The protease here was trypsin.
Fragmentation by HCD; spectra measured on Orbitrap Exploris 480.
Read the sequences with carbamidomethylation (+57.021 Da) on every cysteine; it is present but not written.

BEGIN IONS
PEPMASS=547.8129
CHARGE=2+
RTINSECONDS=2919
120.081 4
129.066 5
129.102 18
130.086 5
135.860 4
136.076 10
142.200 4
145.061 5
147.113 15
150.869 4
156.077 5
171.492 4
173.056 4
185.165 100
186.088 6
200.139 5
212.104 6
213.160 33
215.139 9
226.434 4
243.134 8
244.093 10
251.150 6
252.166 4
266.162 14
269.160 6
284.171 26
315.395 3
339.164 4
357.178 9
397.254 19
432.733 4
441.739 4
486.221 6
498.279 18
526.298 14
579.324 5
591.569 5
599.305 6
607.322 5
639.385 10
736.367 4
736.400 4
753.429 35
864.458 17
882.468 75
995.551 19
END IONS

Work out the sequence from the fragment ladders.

At charge 2+, a precursor m/z of 547.8129 gives a neutral mass of 1093.611 Da.

The y series is read from the C-terminus and starts from water plus a proton (19.018):
y1 147.113: +128.095 = K
y2 284.171: +137.058 = H
y3 397.254: +113.083 = L/I
y4 526.298: +129.044 = E
y5 639.385: +113.087 = L/I
y6 753.429: +114.044 = N
y7 882.468: +129.039 = E
y8 995.551: +113.083 = L/I
MH+ exceeds the last y ion by 99.07, corresponding to V

The peptide comes out as VLENIELHK, calculated mass 1093.613 Da. The steps do not tell L from I, so the letters chosen there are not shown by the ladders.

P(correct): 0.99
Peak identities: 129.10 (y1-18), 130.09 (y1-17), 147.11 (y1), 185.17 (a2), 213.16 (b2), 215.14 (internal-LE-28), 243.13 (internal-LE), 244.09 (internal-EN), 251.15 (internal-LH), 266.16 (y2-18), 284.17 (y2), 339.16 (internal-LEN-18), 357.18 (internal-LEN), 397.25 (y3), 432.73 (y7-18^2+), 441.74 (y7^2+), 486.22 (internal-ENIE), 498.28 (y8^2+), 526.30 (y4), 639.39 (y5), 736.40 (y6-17), 753.43 (y6), 864.46 (y7-18), 882.47 (y7), 995.55 (y8)